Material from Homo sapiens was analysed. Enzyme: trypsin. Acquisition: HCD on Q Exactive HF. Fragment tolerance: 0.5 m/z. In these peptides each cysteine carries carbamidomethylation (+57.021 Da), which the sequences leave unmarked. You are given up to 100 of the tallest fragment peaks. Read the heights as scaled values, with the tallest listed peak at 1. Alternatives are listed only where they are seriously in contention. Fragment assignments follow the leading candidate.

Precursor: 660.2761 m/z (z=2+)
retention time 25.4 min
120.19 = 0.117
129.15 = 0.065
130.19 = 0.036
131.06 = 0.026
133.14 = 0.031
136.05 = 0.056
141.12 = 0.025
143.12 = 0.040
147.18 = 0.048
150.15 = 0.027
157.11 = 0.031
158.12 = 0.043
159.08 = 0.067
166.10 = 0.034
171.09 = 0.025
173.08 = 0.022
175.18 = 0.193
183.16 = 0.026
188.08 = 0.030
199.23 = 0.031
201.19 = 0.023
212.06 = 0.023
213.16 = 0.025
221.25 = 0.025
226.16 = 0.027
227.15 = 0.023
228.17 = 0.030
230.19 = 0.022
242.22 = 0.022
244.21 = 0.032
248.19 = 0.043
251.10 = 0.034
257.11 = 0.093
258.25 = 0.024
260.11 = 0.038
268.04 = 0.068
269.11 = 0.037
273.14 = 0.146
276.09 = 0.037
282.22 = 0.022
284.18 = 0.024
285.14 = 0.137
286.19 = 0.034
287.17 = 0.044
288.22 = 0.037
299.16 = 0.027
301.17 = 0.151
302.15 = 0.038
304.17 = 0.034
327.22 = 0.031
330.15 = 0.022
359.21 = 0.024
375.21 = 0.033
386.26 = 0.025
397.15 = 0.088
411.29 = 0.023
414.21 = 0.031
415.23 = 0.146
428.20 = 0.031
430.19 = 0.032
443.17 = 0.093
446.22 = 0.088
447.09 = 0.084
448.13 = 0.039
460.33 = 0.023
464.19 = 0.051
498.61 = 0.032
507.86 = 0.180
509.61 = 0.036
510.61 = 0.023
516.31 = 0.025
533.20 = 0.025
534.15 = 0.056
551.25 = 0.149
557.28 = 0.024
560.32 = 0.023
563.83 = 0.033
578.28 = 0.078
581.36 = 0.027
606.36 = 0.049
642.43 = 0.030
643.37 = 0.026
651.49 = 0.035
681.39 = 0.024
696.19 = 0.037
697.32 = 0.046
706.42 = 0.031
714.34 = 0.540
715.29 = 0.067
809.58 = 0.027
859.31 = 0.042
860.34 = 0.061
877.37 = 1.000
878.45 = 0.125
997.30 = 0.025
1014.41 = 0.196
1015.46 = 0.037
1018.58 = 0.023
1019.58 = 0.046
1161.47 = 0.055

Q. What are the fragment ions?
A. 175.18 y1, 304.17 y2, 464.19 y3, 551.25 y4, 714.34 y5, 877.37 y6, 1014.41 y7, 507.86 y7²⁺, 1161.47 y8, 159.08 b2, 443.17 b4, 606.36 b5, 157.11 y1-H2O, 158.12 y1-NH3, 287.17 y2-NH3, 446.22 y3-H2O, 533.20 y4-H2O, 697.32 y5-NH3, 859.31 y6-H2O, 860.34 y6-NH3, 141.12 b2-H2O, 415.23 a4, 120.19 Imm-F, 136.05 Imm-Y, 715.29 y5 isotope, 878.45 y6 isotope, 1015.46 y7 isotope

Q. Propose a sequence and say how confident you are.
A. GTFHYYSCER [0.99]